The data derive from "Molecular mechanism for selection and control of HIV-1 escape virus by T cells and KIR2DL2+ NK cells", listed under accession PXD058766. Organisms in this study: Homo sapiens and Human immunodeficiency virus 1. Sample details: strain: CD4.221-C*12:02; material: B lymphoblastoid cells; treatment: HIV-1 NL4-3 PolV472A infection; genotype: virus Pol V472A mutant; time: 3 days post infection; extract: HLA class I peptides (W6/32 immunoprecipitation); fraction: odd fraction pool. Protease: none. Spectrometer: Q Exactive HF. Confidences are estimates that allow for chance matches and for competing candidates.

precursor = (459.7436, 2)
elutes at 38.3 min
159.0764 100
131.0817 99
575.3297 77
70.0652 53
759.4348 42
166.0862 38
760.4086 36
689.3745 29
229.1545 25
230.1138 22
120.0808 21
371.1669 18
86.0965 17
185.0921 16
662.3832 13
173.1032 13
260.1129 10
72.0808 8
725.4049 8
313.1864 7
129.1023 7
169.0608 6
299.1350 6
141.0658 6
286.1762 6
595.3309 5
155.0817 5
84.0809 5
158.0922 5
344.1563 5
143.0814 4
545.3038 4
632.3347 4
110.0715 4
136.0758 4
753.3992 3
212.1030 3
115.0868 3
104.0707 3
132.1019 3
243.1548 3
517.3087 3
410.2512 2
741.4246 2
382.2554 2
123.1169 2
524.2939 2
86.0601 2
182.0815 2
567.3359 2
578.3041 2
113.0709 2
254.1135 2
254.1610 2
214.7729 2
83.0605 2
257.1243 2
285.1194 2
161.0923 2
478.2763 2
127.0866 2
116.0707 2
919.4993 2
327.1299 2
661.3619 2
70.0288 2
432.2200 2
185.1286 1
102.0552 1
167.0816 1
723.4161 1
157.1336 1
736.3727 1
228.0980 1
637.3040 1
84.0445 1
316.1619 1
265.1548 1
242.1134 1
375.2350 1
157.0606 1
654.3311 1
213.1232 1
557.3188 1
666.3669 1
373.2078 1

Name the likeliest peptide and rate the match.
1. SAANPRGVF, 0.99

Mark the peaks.
m/z 159.08: b2
m/z 131.08: a2
m/z 575.33: y5
m/z 70.07: imm. P
m/z 166.09: y1
m/z 760.41: y7
m/z 689.37: y6
m/z 230.11: b3
m/z 120.08: imm. F
m/z 72.08: imm. V
m/z 725.40: a8
m/z 141.07: b2-18
m/z 344.16: b4
m/z 143.08: int(AA)
m/z 753.40: b8
m/z 212.10: b3-18
m/z 115.09: int(AA-28)
m/z 410.25: int(PRGV)
m/z 254.16: int(PR)
m/z 257.12: int(AAN)
m/z 478.28: y4
m/z 327.13: b4-17
m/z 736.37: b8-17
m/z 637.30: b7-17
m/z 316.16: a4
m/z 265.15: y2
m/z 654.33: b7

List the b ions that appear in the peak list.
b2, b3, b4, b7 and b8.

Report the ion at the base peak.
Ion b2 is the peak at m/z 159.0764: the first 2 residues (SA), charge 1+.

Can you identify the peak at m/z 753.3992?
The peak at m/z 753.3992 is the ion b8, which here means the first 8 residues (SAANPRGV), charge 1+.